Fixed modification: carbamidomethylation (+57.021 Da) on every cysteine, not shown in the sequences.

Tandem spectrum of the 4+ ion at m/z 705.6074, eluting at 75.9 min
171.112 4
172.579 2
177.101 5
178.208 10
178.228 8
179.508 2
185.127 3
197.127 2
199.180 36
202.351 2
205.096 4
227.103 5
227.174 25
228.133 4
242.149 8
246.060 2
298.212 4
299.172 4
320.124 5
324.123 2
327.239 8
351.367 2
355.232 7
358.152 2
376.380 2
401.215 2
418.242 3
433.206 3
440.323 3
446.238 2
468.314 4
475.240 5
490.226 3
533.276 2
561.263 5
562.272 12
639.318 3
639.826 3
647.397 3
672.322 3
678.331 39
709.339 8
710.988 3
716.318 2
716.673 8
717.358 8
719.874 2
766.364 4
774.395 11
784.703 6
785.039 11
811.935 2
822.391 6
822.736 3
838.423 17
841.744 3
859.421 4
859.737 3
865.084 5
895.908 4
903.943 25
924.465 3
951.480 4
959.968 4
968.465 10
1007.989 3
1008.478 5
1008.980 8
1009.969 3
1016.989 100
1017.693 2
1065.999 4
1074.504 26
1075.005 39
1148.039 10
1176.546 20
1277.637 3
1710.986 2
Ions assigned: 475.240 is y4; 562.272 is y5 +S; 709.339 is y6 +F; 951.480 is y7 +K(+114.04); 1277.637 is y10 +PTQ; 639.318 is y10++; 774.395 is y12++ +NR; 838.423 is y13++ +Q; 903.943 is y14++ +M; 968.465 is y15++ +E; 1016.989 is y16++ +P; 678.331 is y16+++; 1074.504 is y17++ +D; 716.673 is y17+++; 1148.039 is y18++ +F; 1176.546 is y19++ +G; 784.703 is y19+++; 822.391 is y20+++ +L; 865.084 is y22+++ +AG; 227.174 is b2 +IL; 298.212 is b3 +A; 355.232 is b4 +G; 468.314 is b5 +L; 1007.989 is y16-H2O++; 1008.478 is y16-NH3++; 1065.999 is y17-NH3++; 199.180 is a2; 327.239 is a4; 440.323 is a5; 171.112 is int(GL); 177.101 is int(GF-CO); 185.127 is int(LA); 205.096 is int(GF); 227.103 is int(PE); 228.133 is int(GLG); 242.149 is int(LAG); 299.172 is int(AGLG); 320.124 is int(GFD); 433.206 is int(LGFD); 639.826 is y10++ M+1; 785.039 is y19+++ M+1; 1008.980 is y16-NH3++ M+1; 1075.005 is y17++ M+1
Best hit: ILAGLGFDPEMQNRPTQK(+114.04)FSGGWR [99%]
Modifications: a diglycine remnant of ubiquitin on K18
Precursor error: +1.1 ppm
Explained intensity: 82%
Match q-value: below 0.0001
From protein: ATP-binding cassette sub-family F member 1 (ABCF1, Q8NE71)
Organism: Homo sapiens
Measured neutral mass: 2818.400 Da

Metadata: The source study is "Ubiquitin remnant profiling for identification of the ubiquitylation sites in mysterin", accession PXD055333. The sample was taken from Homo sapiens. Enzyme used for proteolysis: trypsin. MS2 spectra: HCD, acquired on Orbitrap Fusion Lumos.